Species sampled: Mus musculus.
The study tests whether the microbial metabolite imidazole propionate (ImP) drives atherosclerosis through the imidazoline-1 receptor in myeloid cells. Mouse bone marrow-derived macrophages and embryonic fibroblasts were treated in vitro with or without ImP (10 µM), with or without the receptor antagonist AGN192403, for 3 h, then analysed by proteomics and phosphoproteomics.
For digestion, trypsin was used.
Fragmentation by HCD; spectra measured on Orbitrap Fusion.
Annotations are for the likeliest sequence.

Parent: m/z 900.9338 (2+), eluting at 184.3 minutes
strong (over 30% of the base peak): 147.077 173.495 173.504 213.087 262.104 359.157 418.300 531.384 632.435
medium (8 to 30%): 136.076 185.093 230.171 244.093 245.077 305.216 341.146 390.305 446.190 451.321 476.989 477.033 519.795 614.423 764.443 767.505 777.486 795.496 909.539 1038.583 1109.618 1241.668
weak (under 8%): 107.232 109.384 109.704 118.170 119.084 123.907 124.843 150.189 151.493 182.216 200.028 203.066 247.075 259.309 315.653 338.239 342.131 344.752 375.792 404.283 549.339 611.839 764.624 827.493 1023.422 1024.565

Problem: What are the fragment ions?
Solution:
147.077 → y1+
262.104 → y2+
359.157 → y3+
446.190 → y4+
418.300 → b1+
531.384 → b2+
632.435 → b3+
795.496 → b4+
909.539 → b5+
1038.583 → b6+
1109.618 → b7+
244.093 → y2-H2O+
245.077 → y2-NH3+
341.146 → y3-H2O+
342.131 → y3-NH3+
614.423 → b3-H2O+
777.486 → b4-H2O+
390.305 → a1+
767.505 → a4+
185.093 → int. SP
203.066 → int. DS
213.087 → int. PD
247.075 → int. MD
136.076 → imm. Y
305.216 → intact tag

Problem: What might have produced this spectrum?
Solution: [TMTpro]-IITYNEAMDSPDQ [0.99]

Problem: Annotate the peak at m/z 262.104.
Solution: The signal at m/z 262.104 is annotated y2+: the last 2 residues (DQ), charge 1+.

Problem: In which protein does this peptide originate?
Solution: FMR1-interacting protein NUFIP2 (Nufip2, Q5F2E7), residues 680 to 692.

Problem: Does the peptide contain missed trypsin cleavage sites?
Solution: None were missed.